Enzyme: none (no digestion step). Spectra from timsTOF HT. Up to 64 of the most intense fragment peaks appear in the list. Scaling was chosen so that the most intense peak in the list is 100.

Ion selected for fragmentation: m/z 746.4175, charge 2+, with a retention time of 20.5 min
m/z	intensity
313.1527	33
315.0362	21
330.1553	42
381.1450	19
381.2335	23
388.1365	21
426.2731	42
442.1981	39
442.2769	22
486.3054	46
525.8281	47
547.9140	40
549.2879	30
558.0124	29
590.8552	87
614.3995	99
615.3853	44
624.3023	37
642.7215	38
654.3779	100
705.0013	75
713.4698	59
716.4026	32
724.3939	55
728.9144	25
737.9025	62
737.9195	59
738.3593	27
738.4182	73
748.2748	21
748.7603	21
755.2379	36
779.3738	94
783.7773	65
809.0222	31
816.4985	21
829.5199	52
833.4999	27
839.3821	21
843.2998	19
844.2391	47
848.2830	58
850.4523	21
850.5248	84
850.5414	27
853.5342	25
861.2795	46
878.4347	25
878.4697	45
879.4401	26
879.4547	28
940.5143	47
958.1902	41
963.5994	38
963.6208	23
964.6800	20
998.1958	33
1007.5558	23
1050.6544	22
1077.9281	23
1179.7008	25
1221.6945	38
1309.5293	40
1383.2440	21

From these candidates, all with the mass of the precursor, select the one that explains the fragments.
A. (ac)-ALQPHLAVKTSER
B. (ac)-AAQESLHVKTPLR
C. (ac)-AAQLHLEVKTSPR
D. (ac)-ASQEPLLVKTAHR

Option B: (ac)-AAQESLHVKTPLR.

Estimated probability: 0.99
Interpreted peaks: 313.1527 = b(3), 426.2731 = int. VKTP, 442.1981 = b(4), 486.3054 = y(4), 525.8281 = y(9)²⁺, 614.3995 = y(5), 624.3023 = b(6)-H2O, 654.3779 = y(11)²⁺, 713.4698 = y(6), 737.9025 = p-NH3²⁺, 779.3738 = b(7), 833.4999 = y(7)-NH3, 850.5248 = y(7), 878.4347 = b(8), 879.4401 = b(8)+i, 963.5994 = y(8), 1050.6544 = y(9), 1179.7008 = y(10)